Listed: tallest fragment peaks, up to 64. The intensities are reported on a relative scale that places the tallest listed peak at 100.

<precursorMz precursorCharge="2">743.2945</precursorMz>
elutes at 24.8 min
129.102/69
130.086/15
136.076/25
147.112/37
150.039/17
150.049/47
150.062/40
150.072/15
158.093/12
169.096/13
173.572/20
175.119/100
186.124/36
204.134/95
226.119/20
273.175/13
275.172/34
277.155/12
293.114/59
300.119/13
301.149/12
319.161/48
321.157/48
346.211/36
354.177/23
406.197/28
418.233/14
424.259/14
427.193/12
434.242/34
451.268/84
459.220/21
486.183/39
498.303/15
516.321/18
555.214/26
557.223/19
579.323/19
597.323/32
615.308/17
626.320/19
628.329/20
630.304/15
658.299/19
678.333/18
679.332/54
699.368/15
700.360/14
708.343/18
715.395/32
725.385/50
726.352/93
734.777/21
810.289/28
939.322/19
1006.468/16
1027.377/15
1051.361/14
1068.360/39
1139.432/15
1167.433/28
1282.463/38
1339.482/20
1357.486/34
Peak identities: 129.102 -> y1-18, 130.086 -> y1-17, 147.112 -> y1, 169.096 -> b2-17, 186.124 -> b2, 204.134 -> y2, 301.149 -> y3-18, 319.161 -> y3, 418.233 -> y4, 459.220 -> b5, 658.299 -> y6-18, 734.777 -> precursor-17^2, 810.289 -> b8, 939.322 -> b9, 1027.377 -> y9, 1068.360 -> b10, 1139.432 -> a11, 1167.433 -> b11, 1282.463 -> b12, 1339.482 -> b13, 1357.486 -> y13
Potential peptides:
#1 KGTGDC(+45.99)SDEEVDGK [0.99]
PTMs: methylthio (MMTS) blocking on C6 | Chemical formula: C56H92N16O27S2 | Monoisotopic mass: 1484.5759 Da | Precursor error: -1.0 ppm | Backbone bonds with an ion: 9 of 13 | From protein: Myosin-9 (Myh9, Q8VDD5) | Neutral mass: 1484.574 Da | Order taken from the database: T3-D5, C6-D8

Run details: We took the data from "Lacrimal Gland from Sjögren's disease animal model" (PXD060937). Sample origin: Mus musculus. Conditions of this sample: material: lacrimal gland; strain: NOR/LtJ (NOD-derived); health: Sjögren's disease model (dry eye); time: 38 weeks of age; extract: urea lysate, S-Trap tryptic digest. Enzyme: trypsin. Fragmentation by HCD; spectra measured on Orbitrap Fusion ETD.